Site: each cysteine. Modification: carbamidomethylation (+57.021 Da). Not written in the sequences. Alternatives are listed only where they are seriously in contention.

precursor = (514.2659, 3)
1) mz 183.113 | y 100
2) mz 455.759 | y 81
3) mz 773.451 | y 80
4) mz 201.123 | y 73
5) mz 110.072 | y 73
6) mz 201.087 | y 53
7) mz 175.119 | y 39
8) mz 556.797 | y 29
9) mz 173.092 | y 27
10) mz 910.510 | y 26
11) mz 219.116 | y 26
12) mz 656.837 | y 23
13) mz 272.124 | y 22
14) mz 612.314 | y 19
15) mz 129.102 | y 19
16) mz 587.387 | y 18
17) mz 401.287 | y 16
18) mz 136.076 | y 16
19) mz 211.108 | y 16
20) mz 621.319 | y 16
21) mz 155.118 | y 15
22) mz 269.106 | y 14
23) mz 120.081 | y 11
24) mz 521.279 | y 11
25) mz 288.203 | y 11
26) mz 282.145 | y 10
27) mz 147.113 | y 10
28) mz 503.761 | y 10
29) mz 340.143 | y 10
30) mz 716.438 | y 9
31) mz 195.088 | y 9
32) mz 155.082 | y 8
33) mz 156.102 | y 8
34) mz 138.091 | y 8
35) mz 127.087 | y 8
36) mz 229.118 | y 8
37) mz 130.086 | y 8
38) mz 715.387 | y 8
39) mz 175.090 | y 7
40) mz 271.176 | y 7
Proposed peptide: EVAEAMHGESVIIR
Assignment confidence: 99%
Runners-up: none in contention
Modifications: none | Formula: C65H109N19O22S | Error: +2.8 ppm | Intensity explained: 72% | Cleavages seen: 10 of 13 | Species: Aliivibrio salmonicida | Order not shown by the fragments: E1-V2, G8-E9, S10-V11
Peak identities:
imm. H: 110.072
internal AE-CO: 173.092
y1: 175.119
internal HG: 195.088
internal AE: 201.087
a2: 201.123
b2-H2O: 211.108
b2: 229.118
internal MH: 269.106
y2-NH3: 271.176
internal AEA: 272.124
b3-H2O: 282.145
y2: 288.203
internal AMH: 340.143
y3: 401.287
y8++: 455.759
y9++: 521.279
y10++: 556.797
y5: 587.387
y11-H2O++: 612.314
y11++: 621.319
y12++: 656.837
y7: 773.451
y8: 910.510

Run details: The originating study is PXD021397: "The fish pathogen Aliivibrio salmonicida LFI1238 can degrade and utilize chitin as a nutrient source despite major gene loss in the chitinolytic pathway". The sample was taken from Aliivibrio salmonicida LFI1238. The sample: strain: LFI1238; medium: minimal medium with 1% beta-chitin as sole carbon source; time: mid-exponential phase. Peptides were generated by digestion with trypsin. For these measurements the instrument was Q Exactive and fragmentation was done by HCD.